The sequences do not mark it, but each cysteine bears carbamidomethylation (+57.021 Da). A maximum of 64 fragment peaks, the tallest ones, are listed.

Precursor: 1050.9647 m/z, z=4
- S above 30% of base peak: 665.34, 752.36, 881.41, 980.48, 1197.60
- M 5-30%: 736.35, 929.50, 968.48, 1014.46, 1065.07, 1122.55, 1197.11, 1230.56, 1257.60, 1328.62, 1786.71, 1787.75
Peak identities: 665.34 (y6) | 752.36 (y7 +S) | 881.41 (y8 +E) | 980.48 (y9 +V) | 1122.55 (y11 +AA) | 736.35 (b7) | 1014.46 (b9 +FM) | 1328.62 (b12 +GWA)
Possible identities:
- AGEHDLLFMGWAGDNGDPDNFLSPQFSCAAVESGTNFAR: low
Observed mass: 4199.830 Da

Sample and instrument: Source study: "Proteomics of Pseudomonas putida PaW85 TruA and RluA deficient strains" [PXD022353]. Sample organism: Pseudomonas putida KT2440. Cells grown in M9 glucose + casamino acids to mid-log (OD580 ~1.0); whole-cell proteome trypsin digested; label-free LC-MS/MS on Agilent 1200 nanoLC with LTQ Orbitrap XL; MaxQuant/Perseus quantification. Experimental condition: strain: PaW85 (KT2440 isogenic); material: whole cells; genotype: rluA deletion; medium: M9 glucose + casamino acids; time: mid-log phase. Proteins were proteolysed with trypsin. Instrument | LTQ Orbitrap XL.